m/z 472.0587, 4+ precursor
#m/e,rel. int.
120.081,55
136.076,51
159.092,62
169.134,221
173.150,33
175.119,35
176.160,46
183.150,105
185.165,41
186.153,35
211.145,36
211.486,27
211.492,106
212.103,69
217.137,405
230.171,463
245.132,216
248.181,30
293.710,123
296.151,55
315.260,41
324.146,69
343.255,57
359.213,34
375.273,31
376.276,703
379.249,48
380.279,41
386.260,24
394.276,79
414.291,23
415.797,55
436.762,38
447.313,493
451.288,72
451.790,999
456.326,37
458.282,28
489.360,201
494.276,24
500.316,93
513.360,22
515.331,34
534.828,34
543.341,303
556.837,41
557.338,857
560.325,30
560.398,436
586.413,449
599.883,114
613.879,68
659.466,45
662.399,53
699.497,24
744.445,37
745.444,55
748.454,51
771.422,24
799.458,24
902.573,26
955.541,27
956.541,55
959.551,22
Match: [TMT6plex]-LSK[TMT6plex]DPNIVIAK[TMT6plex]
Certainty: near certain, 99%
Lower-ranked matches: -
Mods: a TMT 6/10/11-plex tag on the N-terminus, a TMT 6/10/11-plex tag on K3 and a TMT 6/10/11-plex tag on K11; Chemical formula: C78[13C]12H156N17[15N]3O22; Theoretical neutral mass: 1884.2017 Da; Mass error: +2.1 ppm; Matched intensity: 54%; Protein match: Protein disulfide-isomerase A3 (Pdia3, P27773); Location: 423-433; Order not shown by the fragments: S2-K3
Peak annotations:
- y1, 376.276
- y2, 447.313
- y3, 560.398
- y4, 659.466
- b1, 343.255
- b3^2+, 394.276
- b4, 902.573
- b4^2+, 451.790
- b5^2+, 500.316
- b6^2+, 557.338
- b7^2+, 613.879
- a1, 315.260
- int. PN, 212.103
- int. SK[TMT6plex]D, 560.325
- tag ion, 230.171

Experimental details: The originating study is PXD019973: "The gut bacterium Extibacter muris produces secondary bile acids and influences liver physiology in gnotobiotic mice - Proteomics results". The sample was sourced from Mus musculus. Sample conditions: material: liver. Enzyme used for proteolysis: trypsin. These spectra were measured on Q Exactive HF.